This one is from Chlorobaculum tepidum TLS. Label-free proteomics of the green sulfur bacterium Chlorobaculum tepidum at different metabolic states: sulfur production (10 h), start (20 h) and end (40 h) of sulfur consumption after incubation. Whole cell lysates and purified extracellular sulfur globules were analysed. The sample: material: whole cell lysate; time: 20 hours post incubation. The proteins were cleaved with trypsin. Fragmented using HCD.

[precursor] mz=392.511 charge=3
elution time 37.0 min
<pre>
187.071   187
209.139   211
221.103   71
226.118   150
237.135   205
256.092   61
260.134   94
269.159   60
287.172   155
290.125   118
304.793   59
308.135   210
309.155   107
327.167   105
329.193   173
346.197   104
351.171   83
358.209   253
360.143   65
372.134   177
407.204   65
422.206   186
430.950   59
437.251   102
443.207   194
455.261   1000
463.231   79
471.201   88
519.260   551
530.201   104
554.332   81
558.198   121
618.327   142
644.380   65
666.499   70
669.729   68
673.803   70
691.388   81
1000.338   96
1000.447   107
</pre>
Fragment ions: 351.171 y(3), 422.206 y(4), 519.260 y(5), 260.134 y(5) 2+, 618.327 y(6), 187.071 b(2), 558.198 b(5), 287.172 y(3)-CH4SO, 358.209 y(4)-CH4SO, 455.261 y(5)-CH4SO, 554.332 y(6)-CH4SO, 691.388 y(7)-CH4SO, 443.207 y(8)-NH3 2+, 256.092 b(3)-H2O, 530.201 a(5), 226.118 internal PAG, 372.134 internal SM(ox)H, 471.201 internal SM(ox)HV
Assignment: DASM(ox)HVPAGM(ox)K, probability 0.99
Molecular formula: C47H78N14O17S2
Calculated mass: 1174.5111 Da
Backbone bonds with an ion: 5 of 10
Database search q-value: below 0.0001
Protein match: DNA-directed RNA polymerase subunit beta (rpoB, Q8KG15)
Position in protein: 909-919
Protein's organism: Chlorobaculum tepidum
Neutral mass: 1174.511 Da
Order taken from the database: D1-A2, S3-H5, G9-K11